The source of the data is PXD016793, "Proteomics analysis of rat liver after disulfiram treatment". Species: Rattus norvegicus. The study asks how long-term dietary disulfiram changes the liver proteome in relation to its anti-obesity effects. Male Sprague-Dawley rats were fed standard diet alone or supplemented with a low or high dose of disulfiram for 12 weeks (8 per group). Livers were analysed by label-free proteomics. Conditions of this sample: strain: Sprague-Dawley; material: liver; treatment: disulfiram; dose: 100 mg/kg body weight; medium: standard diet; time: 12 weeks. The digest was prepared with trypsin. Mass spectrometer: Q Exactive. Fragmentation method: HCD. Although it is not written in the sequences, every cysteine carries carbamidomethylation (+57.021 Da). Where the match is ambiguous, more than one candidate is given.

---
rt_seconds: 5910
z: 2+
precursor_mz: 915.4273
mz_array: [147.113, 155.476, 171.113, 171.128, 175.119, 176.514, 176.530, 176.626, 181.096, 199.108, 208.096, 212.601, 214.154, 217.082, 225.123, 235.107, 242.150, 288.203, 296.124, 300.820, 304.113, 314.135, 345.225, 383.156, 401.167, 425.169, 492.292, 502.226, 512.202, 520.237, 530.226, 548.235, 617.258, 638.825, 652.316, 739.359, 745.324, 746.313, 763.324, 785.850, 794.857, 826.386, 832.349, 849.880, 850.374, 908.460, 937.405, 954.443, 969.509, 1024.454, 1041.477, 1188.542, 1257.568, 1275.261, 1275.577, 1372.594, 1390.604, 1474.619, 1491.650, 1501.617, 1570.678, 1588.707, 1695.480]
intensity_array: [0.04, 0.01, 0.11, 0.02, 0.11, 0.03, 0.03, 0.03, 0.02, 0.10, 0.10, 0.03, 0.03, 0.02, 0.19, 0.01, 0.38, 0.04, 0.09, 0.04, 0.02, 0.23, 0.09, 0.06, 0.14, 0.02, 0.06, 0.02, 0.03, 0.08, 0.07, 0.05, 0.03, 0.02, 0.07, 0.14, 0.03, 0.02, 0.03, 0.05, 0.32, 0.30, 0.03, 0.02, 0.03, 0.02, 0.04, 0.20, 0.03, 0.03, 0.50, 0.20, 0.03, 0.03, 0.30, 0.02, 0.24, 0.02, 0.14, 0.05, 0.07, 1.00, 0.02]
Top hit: LQPTDSFSQSSCFGLR
Confidence: very strong, 99%
Formula: C78H120N22O27S | Calculated mass: 1828.8414 Da | Precursor mass error: -0.7 ppm | Bonds covered: 14 of 15 | Stretches of unproven order: L1-Q2
Ion assignments:
* 175.12 = y1 +R
* 288.20 = y2 +L
* 345.23 = y3 +G
* 492.29 = y4 +F
* 652.32 = y5 +C
* 739.36 = y6 +S
* 826.39 = y7 +S
* 954.44 = y8 +Q
* 1041.48 = y9 +S
* 1188.54 = y10 +F
* 1275.58 = y11 +S
* 1390.60 = y12 +D
* 1491.65 = y13 +T
* 1588.71 = y14 +P
* 794.86 = y14++
* 242.15 = b2 +LQ
* 1024.45 = y9-NH3
* 1257.57 = y11-H2O
* 1372.59 = y12-H2O
* 1474.62 = y13-NH3
* 785.85 = y14-H2O++
* 849.88 = y15-H2O++
* 850.37 = y15-NH3++
* 225.12 = b2-NH3
* 214.15 = a2
* 171.11 = int. GL
* 181.10 = int. PT-H2O
* 199.11 = int. PT
* 217.08 = int. TD
* 235.11 = int. SF
* 296.12 = int. PTD-H2O
* 304.11 = int. TDS
* 314.14 = int. PTD
* 401.17 = int. PTDS
* 548.24 = int. PTDSF